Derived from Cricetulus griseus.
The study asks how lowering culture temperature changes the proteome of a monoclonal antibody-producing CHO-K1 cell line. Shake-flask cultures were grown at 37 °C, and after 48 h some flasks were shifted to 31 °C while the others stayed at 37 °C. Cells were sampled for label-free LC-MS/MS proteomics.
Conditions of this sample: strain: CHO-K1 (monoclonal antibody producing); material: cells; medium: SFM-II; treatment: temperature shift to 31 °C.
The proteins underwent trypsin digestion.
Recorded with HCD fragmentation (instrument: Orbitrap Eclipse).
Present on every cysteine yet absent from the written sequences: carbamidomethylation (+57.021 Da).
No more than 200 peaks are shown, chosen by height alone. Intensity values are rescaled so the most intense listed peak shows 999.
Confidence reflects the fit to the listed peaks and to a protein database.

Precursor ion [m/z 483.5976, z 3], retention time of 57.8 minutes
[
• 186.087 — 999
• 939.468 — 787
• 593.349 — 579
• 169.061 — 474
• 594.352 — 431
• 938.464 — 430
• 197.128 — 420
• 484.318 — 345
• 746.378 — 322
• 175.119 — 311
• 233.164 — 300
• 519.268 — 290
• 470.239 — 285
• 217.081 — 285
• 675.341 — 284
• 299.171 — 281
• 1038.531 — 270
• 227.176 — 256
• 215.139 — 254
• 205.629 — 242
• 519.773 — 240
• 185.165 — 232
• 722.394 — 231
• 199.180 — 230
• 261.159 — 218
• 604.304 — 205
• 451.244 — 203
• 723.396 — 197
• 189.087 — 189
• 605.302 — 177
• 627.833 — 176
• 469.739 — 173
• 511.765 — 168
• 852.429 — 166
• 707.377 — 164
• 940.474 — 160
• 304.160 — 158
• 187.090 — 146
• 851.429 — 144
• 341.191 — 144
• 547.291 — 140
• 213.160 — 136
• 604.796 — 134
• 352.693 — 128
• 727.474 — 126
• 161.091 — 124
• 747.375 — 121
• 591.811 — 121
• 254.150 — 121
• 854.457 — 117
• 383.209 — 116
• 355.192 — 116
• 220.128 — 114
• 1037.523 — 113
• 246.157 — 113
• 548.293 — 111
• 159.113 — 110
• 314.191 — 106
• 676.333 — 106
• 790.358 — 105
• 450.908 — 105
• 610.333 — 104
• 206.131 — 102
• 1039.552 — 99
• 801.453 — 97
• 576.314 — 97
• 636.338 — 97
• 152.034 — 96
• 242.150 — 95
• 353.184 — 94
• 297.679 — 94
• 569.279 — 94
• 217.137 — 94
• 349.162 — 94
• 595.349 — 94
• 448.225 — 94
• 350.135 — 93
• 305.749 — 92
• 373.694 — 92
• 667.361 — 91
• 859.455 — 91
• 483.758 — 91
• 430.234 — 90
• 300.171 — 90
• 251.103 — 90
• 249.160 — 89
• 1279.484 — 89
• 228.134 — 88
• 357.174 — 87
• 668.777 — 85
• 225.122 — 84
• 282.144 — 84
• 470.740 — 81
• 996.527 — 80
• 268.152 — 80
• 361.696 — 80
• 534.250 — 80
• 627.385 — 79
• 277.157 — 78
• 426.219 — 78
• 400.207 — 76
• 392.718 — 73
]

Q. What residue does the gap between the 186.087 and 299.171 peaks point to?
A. The match is leucine or isoleucine (L/I): gap 113.084, residue mass 113.084.

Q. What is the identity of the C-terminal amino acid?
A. R = arginine.

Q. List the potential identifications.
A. GQLLVSEEPLHAR, probability 0.99

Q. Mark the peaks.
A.
186.087 b(2)
593.349 y(5)
169.061 b(2)-NH3
594.352 y(5) iso1
938.464 y(8)
175.119 y(1)
519.268 y(9)²⁺
299.171 b(3)
519.773 y(9)²⁺ iso1
722.394 y(6)
723.396 y(6) iso1
469.739 y(8)²⁺
187.090 b(2) iso1
851.429 y(7)
352.693 y(6)-H2O²⁺
383.209 y(3)
1037.523 y(9)
246.157 y(2)
576.314 y(5)-NH3
353.184 y(6)-NH3²⁺
300.171 b(3) iso1
282.144 b(3)-NH3
361.696 y(6)²⁺
426.219 y(7)²⁺

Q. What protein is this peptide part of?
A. Chondroitin sulfate proteoglycan 4 (Cspg4, A0A9J7JMH9), residues 1759 to 1771 (shared; other genes: 2).

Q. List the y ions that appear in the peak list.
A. y1, y2, y3, y5, y6, y7, y8 and y9.

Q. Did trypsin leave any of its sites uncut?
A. None present.